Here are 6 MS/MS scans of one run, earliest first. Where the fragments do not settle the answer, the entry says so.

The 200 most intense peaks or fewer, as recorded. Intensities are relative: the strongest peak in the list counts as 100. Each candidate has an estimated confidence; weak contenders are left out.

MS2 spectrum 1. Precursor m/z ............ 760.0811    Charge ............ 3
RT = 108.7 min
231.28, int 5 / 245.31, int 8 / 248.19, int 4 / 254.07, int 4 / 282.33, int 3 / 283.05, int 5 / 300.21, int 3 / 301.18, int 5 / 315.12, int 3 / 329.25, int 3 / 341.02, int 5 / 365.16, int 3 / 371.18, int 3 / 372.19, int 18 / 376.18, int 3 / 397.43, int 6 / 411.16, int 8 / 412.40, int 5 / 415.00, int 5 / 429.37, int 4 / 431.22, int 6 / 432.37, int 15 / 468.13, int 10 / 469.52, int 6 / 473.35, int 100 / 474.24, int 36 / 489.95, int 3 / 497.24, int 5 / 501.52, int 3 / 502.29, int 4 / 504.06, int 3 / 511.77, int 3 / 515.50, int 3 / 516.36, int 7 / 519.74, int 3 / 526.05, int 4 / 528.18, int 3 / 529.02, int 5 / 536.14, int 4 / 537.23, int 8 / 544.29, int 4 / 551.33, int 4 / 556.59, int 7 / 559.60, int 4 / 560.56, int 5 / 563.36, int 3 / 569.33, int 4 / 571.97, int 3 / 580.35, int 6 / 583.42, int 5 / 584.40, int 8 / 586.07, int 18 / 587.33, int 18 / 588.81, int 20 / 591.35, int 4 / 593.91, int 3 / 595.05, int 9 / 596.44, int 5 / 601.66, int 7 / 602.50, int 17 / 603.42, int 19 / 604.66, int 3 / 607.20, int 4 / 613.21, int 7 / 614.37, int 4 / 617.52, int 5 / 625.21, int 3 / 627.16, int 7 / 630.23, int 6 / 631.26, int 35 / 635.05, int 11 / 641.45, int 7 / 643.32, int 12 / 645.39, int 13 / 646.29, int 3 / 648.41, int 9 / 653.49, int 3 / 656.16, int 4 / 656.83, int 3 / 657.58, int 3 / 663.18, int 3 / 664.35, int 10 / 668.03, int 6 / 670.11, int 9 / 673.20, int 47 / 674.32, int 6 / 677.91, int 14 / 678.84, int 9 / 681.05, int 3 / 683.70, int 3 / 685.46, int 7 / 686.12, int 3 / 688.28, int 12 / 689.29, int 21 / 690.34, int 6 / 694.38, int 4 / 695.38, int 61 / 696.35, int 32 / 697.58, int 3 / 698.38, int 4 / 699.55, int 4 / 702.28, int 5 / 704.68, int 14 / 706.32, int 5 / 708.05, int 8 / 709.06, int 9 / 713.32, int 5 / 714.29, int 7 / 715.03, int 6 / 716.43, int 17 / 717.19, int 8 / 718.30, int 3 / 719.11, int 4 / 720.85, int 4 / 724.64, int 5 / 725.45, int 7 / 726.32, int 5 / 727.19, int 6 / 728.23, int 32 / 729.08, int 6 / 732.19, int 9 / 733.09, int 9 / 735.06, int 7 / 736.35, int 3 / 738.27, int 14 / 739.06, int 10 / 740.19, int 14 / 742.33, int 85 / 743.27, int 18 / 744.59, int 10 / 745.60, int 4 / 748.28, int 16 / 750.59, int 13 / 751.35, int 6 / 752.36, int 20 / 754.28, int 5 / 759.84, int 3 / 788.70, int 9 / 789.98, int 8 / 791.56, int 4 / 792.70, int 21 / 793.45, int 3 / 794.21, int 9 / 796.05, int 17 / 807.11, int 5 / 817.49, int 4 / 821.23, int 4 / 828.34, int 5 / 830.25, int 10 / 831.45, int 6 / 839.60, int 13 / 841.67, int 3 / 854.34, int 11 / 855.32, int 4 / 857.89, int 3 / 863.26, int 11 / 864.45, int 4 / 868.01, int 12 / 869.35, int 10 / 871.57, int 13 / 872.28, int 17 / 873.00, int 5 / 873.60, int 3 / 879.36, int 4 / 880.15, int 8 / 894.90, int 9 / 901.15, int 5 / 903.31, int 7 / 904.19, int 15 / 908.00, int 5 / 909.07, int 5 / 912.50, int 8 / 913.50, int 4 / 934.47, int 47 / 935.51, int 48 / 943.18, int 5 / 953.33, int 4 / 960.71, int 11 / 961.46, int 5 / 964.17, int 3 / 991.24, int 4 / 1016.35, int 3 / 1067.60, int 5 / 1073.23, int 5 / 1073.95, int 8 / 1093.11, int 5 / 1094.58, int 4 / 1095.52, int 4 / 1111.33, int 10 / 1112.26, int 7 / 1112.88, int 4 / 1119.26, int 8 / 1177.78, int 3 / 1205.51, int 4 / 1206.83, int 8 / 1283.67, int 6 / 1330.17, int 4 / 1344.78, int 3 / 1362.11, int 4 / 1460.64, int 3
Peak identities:
376.18: y1+
473.35: y2+
602.50: y3+
689.29: y4+
673.20: y11++
596.44: b4+
695.38: b5+
934.47: b8+
603.42: b11++
792.70: y14++ or b6+
474.24: y2+ 13C
690.34: y4+ 13C
696.35: b5+ 13C
Candidates: {"[+229.1629]-PAPTVPAAPSSPDATSEPK[+229.1629]": "99%"}
PTMs: a TMT 6/10/11-plex tag on the N-terminus and a TMT 6/10/11-plex tag on K19
Source protein: Cell cycle exit and neuronal differentiation protein 1 (Cend1, Q9JKC6)
Species: Mus musculus

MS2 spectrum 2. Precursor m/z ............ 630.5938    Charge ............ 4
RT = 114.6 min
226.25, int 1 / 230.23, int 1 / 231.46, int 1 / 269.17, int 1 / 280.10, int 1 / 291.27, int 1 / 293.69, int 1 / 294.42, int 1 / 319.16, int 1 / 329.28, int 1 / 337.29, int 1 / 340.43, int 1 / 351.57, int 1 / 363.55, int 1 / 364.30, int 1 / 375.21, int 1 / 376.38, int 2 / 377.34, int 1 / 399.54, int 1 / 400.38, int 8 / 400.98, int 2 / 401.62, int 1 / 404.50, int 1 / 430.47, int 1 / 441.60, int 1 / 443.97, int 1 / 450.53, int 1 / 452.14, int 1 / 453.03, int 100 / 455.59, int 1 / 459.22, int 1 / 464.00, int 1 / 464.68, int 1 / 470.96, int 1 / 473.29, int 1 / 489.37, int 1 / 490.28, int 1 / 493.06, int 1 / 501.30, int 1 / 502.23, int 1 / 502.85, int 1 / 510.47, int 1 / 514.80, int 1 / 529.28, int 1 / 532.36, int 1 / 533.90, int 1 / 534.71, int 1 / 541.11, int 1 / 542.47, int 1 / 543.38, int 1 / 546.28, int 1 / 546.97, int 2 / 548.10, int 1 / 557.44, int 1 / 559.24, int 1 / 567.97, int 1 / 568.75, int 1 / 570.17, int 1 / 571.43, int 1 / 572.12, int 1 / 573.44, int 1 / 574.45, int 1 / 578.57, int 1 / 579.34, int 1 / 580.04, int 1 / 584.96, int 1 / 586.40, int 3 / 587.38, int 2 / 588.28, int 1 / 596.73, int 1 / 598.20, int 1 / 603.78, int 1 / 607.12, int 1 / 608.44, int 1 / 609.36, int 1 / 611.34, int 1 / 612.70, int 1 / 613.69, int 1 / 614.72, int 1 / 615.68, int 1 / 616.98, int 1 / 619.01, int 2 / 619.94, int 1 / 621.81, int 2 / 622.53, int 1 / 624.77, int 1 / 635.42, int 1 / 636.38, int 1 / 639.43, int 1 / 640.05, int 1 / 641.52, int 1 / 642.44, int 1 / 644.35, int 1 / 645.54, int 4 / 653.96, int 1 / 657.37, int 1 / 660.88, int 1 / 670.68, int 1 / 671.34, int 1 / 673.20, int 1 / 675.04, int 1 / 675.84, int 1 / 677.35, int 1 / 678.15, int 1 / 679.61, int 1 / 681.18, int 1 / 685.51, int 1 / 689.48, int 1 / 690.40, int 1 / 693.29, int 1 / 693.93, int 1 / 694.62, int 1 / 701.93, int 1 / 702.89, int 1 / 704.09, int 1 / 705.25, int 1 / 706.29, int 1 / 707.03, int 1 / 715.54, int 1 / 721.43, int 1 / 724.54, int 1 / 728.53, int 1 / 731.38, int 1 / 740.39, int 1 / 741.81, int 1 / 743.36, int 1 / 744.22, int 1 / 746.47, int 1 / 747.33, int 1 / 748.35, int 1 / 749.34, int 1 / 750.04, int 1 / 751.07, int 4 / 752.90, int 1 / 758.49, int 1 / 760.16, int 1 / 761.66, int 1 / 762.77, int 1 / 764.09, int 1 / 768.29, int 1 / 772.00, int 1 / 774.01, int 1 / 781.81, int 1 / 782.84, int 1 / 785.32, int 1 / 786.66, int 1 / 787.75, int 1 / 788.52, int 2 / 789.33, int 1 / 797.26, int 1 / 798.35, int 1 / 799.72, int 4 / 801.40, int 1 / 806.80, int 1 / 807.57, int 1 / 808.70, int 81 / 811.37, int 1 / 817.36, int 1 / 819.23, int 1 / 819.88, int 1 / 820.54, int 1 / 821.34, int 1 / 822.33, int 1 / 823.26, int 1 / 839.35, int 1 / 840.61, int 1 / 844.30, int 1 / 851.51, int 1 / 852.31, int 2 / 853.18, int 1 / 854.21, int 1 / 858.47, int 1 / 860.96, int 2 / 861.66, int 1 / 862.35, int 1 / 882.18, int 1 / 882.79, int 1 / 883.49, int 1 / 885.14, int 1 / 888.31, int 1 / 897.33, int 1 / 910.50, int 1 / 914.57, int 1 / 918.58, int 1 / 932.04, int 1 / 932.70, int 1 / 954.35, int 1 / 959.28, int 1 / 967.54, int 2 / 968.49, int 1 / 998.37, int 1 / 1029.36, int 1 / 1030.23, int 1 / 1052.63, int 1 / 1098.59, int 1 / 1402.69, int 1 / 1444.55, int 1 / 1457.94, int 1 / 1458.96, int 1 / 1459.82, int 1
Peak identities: no ion series assigned
Candidates: no confident match

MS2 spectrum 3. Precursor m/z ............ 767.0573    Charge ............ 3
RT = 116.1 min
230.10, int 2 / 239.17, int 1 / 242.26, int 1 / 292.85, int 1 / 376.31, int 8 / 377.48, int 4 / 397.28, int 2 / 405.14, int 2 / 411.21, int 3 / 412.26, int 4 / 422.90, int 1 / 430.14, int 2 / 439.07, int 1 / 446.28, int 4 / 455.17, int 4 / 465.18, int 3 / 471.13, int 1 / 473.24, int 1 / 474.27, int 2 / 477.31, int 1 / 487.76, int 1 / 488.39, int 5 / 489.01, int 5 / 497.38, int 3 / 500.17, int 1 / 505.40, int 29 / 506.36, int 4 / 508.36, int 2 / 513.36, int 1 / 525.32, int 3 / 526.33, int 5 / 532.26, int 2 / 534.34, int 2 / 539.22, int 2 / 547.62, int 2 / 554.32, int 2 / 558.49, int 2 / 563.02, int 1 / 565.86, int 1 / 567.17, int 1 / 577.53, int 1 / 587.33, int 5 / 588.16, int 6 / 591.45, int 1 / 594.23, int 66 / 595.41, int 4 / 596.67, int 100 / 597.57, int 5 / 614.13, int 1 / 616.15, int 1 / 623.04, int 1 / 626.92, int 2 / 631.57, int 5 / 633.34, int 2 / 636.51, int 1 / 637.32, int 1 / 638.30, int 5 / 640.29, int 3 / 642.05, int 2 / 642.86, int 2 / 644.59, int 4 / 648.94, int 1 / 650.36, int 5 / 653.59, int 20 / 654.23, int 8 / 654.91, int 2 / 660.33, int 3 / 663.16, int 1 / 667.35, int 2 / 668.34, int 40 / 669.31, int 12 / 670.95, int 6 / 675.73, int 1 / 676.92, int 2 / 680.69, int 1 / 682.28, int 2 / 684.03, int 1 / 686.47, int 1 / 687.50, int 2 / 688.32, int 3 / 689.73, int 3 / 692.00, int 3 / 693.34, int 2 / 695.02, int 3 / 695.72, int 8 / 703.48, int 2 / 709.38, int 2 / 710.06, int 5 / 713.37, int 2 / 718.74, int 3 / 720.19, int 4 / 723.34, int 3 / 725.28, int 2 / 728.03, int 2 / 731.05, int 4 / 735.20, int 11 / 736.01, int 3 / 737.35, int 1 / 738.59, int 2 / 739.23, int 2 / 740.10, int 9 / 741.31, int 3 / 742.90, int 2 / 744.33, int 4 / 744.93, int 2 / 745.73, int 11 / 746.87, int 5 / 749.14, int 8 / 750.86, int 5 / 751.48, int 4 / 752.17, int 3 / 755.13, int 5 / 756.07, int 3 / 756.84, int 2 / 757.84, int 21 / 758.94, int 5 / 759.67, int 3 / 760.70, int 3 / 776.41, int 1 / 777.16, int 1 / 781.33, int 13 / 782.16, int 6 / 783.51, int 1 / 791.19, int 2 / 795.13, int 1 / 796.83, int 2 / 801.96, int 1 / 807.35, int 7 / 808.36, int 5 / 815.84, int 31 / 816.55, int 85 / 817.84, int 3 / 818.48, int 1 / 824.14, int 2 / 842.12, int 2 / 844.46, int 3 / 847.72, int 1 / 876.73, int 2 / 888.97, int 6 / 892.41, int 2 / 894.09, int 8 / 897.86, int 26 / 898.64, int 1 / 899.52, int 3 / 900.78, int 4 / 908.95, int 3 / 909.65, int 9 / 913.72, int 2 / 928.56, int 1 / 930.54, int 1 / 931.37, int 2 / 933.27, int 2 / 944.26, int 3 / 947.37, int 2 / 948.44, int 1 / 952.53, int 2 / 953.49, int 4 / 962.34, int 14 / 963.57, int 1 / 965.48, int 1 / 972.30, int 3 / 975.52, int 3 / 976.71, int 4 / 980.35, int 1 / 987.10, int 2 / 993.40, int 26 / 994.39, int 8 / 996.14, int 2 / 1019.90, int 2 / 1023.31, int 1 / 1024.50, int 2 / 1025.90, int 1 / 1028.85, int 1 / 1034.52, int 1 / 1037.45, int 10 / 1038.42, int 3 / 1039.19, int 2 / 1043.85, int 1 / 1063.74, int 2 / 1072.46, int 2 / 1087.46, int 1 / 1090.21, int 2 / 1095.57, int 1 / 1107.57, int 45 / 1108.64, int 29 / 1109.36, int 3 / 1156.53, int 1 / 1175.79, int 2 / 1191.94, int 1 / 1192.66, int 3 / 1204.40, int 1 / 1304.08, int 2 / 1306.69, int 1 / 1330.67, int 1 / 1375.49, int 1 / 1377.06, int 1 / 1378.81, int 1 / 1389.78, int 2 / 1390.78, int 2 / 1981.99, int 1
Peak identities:
376.31: y1+
505.40: y2+
668.34: y3+
781.33: y4+
909.65: y5+
1192.66: y8+
596.67: y8++
653.59: y9++
720.19: b4+
807.35: b5+
993.40: b7+
1107.57: b8+
816.55: b13++
897.86: b14++
650.36: y3-H2O+
975.52: b7-H2O+
594.23: b9-H2O++
962.34: y15++ or b15++
506.36: y2+ 13C
669.31: y3+ 13C
782.16: y4+ 13C
994.39: b7+ 13C
1108.64: b8+ 13C
Candidates: {"[+229.1629]-M[+15.9949]VDESSVNPGQ[+0.9840]QLYEK[+229.1629]": "70%", "[+229.1629]-M[+15.9949]VDESSVN[+0.9840]PGQQLYEK[+229.1629]": "15%", "[+229.1629]-M[+15.9949]VDESSVNPGQQLYEK[+229.1629] selected as M+1": "5%"}
Source protein: Hexokinase-4 (Gck, P52792)
Species: Mus musculus

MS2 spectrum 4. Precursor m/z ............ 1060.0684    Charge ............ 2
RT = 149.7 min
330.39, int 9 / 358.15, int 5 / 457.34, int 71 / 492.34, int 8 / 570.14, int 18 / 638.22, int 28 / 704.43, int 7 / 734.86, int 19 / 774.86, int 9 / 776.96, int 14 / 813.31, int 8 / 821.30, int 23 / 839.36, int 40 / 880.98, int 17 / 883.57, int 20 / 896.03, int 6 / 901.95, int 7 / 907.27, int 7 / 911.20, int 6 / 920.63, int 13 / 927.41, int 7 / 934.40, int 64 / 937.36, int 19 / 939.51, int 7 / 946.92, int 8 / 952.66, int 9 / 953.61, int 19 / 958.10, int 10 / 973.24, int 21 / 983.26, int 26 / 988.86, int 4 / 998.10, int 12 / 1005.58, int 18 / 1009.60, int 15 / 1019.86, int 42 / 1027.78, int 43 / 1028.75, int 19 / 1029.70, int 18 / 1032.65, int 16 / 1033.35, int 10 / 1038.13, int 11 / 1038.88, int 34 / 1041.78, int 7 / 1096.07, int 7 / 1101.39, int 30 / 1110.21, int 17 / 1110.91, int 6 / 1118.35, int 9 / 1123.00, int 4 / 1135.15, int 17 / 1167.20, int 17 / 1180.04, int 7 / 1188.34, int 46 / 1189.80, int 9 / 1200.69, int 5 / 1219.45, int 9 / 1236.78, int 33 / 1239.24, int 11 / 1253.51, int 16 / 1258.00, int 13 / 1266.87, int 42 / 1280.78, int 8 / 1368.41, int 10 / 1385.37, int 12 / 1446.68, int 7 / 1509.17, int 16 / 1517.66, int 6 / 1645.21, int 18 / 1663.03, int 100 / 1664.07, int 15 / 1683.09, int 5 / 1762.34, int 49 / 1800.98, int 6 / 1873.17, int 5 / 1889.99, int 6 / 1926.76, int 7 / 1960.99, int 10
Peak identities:
638.22: y5+
839.36: y7+
952.66: y8+
1009.60: y9+
1236.78: y12+
1663.03: y16+
1762.34: y17+
358.15: b1+
457.34: b2+
883.57: b6+
1110.91: b9+
1280.78: b11+
821.30: y7-H2O+
330.39: a1+
1683.09: a15+
1664.07: y16+ 13C
Candidates: {"[+229.1629]-QVPSELGGLGLSNTQYAR": "99%"}
PTMs: a TMT 6/10/11-plex tag on the N-terminus
Source protein: Very long-chain specific acyl-CoA dehydrogenase, mitochondrial (Acadvl, P50544)
Species: Mus musculus
Cleavage: one end was not made by the enzyme

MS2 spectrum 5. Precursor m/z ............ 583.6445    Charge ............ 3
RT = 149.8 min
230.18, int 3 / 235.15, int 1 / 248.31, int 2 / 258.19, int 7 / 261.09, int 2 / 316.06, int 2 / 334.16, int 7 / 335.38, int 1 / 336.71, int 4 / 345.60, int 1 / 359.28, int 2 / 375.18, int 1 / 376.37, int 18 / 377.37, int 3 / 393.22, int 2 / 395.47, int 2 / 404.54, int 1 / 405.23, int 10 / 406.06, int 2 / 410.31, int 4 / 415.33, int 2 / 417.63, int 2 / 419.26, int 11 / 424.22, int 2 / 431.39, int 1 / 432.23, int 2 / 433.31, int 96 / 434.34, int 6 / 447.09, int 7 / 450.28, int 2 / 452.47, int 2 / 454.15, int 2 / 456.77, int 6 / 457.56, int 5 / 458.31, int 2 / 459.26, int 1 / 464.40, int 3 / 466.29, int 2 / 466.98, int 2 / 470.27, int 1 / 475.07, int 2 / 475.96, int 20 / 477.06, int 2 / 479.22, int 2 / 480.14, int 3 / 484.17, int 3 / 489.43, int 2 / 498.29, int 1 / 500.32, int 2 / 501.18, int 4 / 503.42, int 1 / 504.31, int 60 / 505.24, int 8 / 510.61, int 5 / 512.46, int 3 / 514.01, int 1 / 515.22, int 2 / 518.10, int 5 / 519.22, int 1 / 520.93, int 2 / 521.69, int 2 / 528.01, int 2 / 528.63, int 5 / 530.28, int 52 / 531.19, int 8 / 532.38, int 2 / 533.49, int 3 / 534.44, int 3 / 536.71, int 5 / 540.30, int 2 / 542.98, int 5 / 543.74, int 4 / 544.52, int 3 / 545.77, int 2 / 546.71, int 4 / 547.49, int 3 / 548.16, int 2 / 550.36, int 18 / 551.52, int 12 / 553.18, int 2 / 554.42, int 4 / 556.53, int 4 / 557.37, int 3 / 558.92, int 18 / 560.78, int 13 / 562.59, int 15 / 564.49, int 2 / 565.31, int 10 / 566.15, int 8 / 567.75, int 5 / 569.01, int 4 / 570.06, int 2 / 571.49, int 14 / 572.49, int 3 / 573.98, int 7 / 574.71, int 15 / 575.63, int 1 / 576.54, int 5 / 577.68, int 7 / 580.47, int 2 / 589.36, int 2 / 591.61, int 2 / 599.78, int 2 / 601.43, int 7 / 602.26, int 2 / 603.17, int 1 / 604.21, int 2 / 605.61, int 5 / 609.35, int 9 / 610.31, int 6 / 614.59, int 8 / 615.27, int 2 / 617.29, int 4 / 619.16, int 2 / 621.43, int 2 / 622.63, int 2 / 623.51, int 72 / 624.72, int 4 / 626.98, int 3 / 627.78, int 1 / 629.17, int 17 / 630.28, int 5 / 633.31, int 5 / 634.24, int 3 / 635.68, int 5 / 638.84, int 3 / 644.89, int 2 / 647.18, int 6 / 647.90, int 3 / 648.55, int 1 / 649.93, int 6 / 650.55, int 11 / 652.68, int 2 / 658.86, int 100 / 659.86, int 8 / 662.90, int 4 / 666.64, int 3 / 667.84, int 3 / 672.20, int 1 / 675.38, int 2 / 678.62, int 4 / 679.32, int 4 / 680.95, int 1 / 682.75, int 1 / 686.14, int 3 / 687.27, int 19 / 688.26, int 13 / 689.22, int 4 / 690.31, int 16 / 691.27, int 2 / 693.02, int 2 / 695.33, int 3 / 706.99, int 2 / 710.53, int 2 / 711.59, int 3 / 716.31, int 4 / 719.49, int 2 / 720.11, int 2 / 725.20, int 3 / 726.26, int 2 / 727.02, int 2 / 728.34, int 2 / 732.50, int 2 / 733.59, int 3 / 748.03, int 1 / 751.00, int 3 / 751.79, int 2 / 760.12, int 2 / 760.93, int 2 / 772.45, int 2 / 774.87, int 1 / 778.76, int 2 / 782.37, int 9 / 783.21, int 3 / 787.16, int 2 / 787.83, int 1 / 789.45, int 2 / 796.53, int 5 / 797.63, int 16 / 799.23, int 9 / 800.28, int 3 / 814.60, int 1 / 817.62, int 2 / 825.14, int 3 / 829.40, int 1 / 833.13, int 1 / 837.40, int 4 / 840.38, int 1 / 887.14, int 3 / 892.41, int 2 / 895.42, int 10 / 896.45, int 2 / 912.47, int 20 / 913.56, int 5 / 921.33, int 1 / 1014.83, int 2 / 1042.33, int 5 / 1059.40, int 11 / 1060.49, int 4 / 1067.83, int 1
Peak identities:
376.37: y1+
433.31: y2+
504.31: y3+
633.31: y4+
690.31: y5+
837.40: y6+
419.26: y6++
475.96: y7++
560.78: y9++
629.17: b6+
799.23: b8+
912.47: b9+
1059.40: b10+
558.92: b11++
623.51: b12++
658.86: b13++
530.28: b5+ or b10++
377.37: y1+ 13C
434.34: y2+ 13C
505.24: y3+ 13C
630.28: b6+ 13C
634.24: y4+ 13C
691.27: y5+ 13C
800.28: b8+ 13C
913.56: b9+ 13C
1060.49: b10+ 13C
Candidates: {"NPFGNVGLLM[+15.9949]GEAGK[+229.1629]": "99%"}
PTMs: oxidation on M10 and a TMT 6/10/11-plex tag on K15
Source protein: Very long-chain specific acyl-CoA dehydrogenase, mitochondrial (Acadvl, P50544)
Species: Mus musculus

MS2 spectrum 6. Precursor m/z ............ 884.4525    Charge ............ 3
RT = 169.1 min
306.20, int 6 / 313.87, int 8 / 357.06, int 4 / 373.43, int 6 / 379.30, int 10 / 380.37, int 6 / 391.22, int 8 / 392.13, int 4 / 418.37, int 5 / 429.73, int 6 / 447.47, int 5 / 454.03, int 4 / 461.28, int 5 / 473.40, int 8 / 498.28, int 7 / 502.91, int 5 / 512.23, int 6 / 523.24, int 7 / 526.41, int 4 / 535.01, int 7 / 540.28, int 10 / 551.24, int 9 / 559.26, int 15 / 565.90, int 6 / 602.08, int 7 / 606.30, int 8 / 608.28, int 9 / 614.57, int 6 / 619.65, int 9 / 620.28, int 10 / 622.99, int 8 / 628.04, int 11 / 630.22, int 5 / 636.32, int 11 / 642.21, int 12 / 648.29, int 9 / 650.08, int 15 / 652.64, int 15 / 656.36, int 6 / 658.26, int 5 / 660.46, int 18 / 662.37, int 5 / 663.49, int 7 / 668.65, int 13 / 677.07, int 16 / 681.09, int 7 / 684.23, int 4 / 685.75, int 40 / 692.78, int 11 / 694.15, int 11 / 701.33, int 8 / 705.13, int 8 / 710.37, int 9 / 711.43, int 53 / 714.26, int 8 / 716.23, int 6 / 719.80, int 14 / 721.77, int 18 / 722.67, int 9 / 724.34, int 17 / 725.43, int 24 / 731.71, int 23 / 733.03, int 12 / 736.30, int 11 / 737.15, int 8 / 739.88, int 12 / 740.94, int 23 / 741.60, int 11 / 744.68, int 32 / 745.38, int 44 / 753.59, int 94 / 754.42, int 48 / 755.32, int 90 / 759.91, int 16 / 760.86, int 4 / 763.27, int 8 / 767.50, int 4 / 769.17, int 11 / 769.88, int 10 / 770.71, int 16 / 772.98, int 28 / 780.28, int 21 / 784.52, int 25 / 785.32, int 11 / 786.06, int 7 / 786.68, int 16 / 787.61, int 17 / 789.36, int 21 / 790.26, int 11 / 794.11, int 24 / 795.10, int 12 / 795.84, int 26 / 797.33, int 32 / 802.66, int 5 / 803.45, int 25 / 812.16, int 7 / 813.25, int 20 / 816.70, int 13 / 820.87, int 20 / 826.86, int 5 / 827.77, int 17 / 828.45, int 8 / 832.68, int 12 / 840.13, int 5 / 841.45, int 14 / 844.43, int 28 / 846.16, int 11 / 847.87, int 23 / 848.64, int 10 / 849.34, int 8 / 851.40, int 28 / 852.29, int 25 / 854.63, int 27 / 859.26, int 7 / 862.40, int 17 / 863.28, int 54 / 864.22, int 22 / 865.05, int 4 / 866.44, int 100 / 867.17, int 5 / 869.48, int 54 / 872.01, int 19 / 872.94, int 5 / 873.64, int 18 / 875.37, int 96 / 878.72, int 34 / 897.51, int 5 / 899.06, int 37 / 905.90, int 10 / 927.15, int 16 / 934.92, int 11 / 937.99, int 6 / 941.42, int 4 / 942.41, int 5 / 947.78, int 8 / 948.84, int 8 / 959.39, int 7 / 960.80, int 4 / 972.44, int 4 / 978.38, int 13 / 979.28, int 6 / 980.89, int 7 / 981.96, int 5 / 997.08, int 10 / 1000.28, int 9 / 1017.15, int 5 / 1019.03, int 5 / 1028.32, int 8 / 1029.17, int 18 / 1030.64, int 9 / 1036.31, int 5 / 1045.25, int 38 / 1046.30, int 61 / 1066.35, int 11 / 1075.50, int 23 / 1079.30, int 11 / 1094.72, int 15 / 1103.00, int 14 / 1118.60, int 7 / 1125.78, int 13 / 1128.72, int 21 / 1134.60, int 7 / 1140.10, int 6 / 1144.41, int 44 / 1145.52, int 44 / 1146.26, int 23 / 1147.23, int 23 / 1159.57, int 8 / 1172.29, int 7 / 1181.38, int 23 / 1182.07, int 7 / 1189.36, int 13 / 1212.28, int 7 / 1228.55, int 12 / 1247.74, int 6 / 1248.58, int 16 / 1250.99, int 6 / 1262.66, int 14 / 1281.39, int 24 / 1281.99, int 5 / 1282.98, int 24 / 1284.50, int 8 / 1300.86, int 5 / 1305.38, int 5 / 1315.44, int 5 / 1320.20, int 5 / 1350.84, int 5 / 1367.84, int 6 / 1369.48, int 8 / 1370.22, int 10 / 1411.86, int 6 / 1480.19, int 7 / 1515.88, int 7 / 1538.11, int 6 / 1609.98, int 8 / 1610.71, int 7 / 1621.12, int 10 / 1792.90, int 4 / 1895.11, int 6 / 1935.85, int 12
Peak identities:
650.08: y6+
797.33: y7+
1045.25: y9+
1144.41: y10+
1281.39: y11+
846.16: y15++
1792.90: y16+
1046.30: y19++
1103.00: y20++
559.26: b3+
660.46: b4+
959.39: b7+
1030.64: b8+
1145.52: b9+
1369.48: b11+
685.75: b11++
803.45: b13++
780.28: y7-NH3+
941.42: b7-H2O+
642.21: b4-H2O+ or b10++
753.59: y13++ or b12++
Candidates: {"[+229.1629]-DTLTVVTADHSHVFTFGGYTPR selected as M+1": "99%"}
PTMs: a TMT 6/10/11-plex tag on the N-terminus

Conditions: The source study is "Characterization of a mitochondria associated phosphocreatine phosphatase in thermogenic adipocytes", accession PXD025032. The analysed material came from Mus musculus. The study asks what enzyme drives futile creatine cycling in thermogenic fat cells. A purified mitochondrial fraction with phosphocreatine hydrolase activity was analysed by quantitative proteomics, identifying TNAP, and adipose tissue from mice with adipocyte TNAP depletion was compared with controls. Samples were TMTpro-multiplexed, so each run holds several conditions. The protease used was trypsin. Tandem mass spectra were obtained on Orbitrap Fusion Lumos by means of CID fragmentation. Expect fragment mass errors of up to 0.5 m/z.